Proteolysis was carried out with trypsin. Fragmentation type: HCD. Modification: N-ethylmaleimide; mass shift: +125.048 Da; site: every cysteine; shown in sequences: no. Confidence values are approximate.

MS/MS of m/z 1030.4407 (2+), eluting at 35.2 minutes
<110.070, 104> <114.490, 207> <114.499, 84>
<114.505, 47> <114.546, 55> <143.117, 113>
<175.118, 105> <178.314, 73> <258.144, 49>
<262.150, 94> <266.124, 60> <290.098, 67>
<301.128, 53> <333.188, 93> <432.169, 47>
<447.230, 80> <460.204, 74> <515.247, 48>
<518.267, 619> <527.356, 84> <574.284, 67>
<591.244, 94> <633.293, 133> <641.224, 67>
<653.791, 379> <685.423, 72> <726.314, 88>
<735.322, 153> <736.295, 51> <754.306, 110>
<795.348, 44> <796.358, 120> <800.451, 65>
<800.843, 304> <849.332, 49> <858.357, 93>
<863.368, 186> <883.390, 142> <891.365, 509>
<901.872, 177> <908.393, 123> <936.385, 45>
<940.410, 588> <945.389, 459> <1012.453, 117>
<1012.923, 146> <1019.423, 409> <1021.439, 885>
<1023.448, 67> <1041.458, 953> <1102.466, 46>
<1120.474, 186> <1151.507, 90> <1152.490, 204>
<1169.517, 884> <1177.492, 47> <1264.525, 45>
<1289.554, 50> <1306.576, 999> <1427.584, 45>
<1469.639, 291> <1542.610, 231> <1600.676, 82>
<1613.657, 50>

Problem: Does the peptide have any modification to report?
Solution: Modifications to report: none.

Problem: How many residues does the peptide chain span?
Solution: Residue count: 19.

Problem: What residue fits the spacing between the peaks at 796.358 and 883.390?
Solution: The gap comes to 87.032. The residue that fits is serine (S), residue mass 87.032.

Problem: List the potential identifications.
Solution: GISSDMYHQTGSYDANASR (99%)

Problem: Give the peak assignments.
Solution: 110.07 is immonium H, 143.12 is a2, 175.12 is y1, 258.14 is b3, 262.15 is y2, 266.12 is int. HQ, 290.10 is int. SSD, 301.13 is int. YH, 333.19 is y3, 432.17 is int. MYH, 447.23 is y4, 460.20 is b5, 518.27 is y5, 591.24 is b6, 633.29 is y6, 653.79 is y12++, 726.31 is y13-H2O++, 735.32 is y13++, 736.30 is b7-H2O, 754.31 is b7, 796.36 is y7, 800.84 is y14++, 858.36 is y15++, 863.37 is a8, 883.39 is y8, 891.37 is b8, 901.87 is y16++, 936.39 is y17-H2O++, 940.41 is y9, 945.39 is y17++, 1019.42 is b9, 1021.44 is p-H2O++, 1023.45 is y10-H2O, 1041.46 is y10, 1102.47 is b10-H2O, 1120.47 is b10, 1151.51 is y11-H2O, 1152.49 is y11-NH3, 1169.52 is y11, 1177.49 is b11, 1264.53 is b12, 1289.55 is y12-NH3, 1306.58 is y12, 1427.58 is b13, 1469.64 is y13, 1542.61 is b14, 1600.68 is y14, 1613.66 is b15

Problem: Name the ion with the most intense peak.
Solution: Assignment for m/z 1306.576: y12, i.e. the last 12 residues (HQTGSYDANASR), charge 1+.

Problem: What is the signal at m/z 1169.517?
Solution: The ion observed at m/z 1169.517 is y11. It represents the last 11 residues (QTGSYDANASR), charge 1+.